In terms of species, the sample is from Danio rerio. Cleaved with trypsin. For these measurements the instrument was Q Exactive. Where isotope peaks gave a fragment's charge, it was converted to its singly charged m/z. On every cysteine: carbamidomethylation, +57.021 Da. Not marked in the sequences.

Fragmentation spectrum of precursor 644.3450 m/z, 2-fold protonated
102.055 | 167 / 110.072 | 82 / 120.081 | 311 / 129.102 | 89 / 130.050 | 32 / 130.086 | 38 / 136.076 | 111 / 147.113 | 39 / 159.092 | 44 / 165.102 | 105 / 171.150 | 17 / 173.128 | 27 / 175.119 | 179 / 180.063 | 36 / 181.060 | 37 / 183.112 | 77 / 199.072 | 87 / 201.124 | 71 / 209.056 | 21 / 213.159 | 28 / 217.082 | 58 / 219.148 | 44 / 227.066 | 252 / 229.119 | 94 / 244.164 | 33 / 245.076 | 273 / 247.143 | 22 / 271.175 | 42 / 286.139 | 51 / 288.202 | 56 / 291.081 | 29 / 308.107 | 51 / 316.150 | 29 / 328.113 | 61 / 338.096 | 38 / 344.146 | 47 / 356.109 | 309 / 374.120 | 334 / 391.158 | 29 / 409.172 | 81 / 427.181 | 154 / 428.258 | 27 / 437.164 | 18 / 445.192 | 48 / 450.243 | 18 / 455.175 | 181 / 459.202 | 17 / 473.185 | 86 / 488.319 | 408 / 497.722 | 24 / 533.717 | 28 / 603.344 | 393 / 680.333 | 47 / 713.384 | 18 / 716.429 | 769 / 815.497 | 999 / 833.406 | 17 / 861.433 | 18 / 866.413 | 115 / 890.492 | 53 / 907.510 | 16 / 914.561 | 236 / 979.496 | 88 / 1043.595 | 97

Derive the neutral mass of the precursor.
Neutral mass: 1286.675 Da; formula: (m/z − 1.00728) × 2.

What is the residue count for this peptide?
The peptide has 11 residues.

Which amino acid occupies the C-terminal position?
It is arginine (R).

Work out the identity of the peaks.
a1 at 102.055, internal-SI-CO at 173.128, y1 at 175.119, internal-SI-H2O at 183.112, internal-SI at 201.124, internal-VL at 213.159, a2 at 217.082, b2-H2O at 227.066, internal-EV at 229.119, b2 at 245.076, y2-NH3 at 271.175, y2 at 288.202, internal-LDS at 316.150, internal-DEV at 344.146, b3-H2O at 356.109, b3 at 374.120, a4 at 445.192, b4-H2O at 455.175, b4 at 473.185, y4 at 488.319, y5 at 603.344, y6 at 716.429, y7 at 815.497, y8 at 914.561

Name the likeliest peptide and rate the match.
EDEVVLDSILR
Assignment confidence: 0.99